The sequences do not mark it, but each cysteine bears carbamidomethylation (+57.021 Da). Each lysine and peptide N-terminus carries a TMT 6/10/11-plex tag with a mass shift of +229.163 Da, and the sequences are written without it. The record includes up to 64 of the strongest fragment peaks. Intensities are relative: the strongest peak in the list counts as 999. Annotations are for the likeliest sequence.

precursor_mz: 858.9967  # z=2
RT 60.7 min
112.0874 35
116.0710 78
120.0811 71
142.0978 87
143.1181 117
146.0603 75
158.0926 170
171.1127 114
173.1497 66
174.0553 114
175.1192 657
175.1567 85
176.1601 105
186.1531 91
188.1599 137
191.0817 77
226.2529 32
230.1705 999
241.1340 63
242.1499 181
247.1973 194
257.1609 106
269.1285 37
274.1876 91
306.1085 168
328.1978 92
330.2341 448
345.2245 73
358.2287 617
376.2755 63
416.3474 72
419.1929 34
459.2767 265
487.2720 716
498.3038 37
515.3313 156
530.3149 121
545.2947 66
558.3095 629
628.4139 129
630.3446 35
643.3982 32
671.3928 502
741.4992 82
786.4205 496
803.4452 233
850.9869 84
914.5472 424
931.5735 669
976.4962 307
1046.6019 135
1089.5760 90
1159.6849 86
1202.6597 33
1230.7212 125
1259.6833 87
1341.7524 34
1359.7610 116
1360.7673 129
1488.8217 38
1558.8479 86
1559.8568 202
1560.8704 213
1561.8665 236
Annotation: 175.12 [y1] | 274.19 [y2] | 345.22 [y3] | 515.33 [y5] | 628.41 [y6] | 741.50 [y7] | 931.57 [y8] | 1046.60 [y9] | 1159.68 [y10] | 1230.72 [y11] | 1359.76 [y12] | 358.23 [b1] | 487.27 [b2] | 558.31 [b3] | 671.39 [b4] | 786.42 [b5] | 976.50 [b6] | 1089.58 [b7] | 1202.66 [b8] | 1259.68 [b9] | 158.09 [y1-NH3] | 257.16 [y2-NH3] | 328.20 [y3-NH3] | 498.30 [y5-NH3] | 914.55 [y8-NH3] | 1341.75 [y12-H2O] | 330.23 [a1] | 459.28 [a2] | 530.31 [a3] | 643.40 [a4] | 143.12 [internal LG-CO] | 171.11 [internal LG] | 242.15 [internal GLA] | 306.11 [internal DW(+3.99)] | 419.19 [internal IDW(+3.99)] | 112.09 [Imm-R-NH3] | 230.17 [whole tag] | 1360.77 [y12 isotope]
Plausible peptides:
- QEAIDW(+3.99)LLGLAVR, probable, 90%
Theoretical neutral mass: 1715.9773 Da; Error: +0.9 ppm; Precursor neutral mass: 1715.979 Da

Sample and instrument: The material is from Mus musculus. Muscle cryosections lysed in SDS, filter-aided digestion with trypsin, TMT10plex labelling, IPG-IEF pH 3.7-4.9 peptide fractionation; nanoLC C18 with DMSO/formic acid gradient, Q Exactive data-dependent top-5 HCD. The proteins were cleaved with trypsin. How were the spectra acquired? On Q Exactive, using HCD.